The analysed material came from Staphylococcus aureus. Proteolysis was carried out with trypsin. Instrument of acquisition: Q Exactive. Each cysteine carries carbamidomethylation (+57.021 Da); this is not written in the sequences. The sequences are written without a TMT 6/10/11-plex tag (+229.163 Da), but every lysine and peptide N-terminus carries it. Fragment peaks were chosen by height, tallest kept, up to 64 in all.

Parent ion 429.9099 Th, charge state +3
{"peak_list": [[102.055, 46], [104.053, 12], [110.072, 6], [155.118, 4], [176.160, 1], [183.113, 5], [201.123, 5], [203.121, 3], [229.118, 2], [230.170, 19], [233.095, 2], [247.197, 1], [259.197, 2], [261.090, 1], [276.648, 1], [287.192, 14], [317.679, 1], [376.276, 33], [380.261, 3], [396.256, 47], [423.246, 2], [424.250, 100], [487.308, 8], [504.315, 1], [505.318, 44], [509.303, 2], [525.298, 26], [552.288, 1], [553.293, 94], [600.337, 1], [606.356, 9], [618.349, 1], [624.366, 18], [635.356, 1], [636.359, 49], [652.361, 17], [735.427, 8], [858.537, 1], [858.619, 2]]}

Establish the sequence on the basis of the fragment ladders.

Given a precursor m/z of 429.9099 and a charge of 3+, the neutral mass equals 1286.708 Da.

y-ion ladder, read starting at the C-terminus, from H2O plus a proton (19.018):
y1 376.276: +357.258 = K(+229.16)
y2 505.318: +129.042 = E
y3 636.359: +131.041 = M
y4 735.427: +99.068 = V
MH+ minus the last y ion: 552.29 = tentatively H + W, after taking off the terminal +229.16, order unknown

Starting from a proton (1.007), the b series reads from the N-terminus:
b1 287.192: +286.185 = G with the terminal +229.16
b2 424.250: +137.058 = H
b3 553.293: +129.043 = E
b4 652.361: +99.068 = V
MH+ minus water minus the last b ion: 617.34 = a stretch that the mass alone does not identify

So the match is GHEVMEK, and its mass works out to 1286.706 Da.

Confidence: 0.99
Ion assignments: b2 424.250; b3 553.293; y3 636.359; a2 396.256; E immonium 102.055; y2 505.318; y1 376.276; a3 525.298; tag ion 230.170; a4 624.366; b4 652.361; b1 287.192; M immonium 104.053; y2-H2O 487.308; y4 735.427; H immonium 110.072; internal-EV-CO 201.123; internal-ME-CO 233.095; a1 259.197; internal-EV 229.118; y3-H2O 618.349; internal-ME 261.090; b4-H2O 2+ 317.679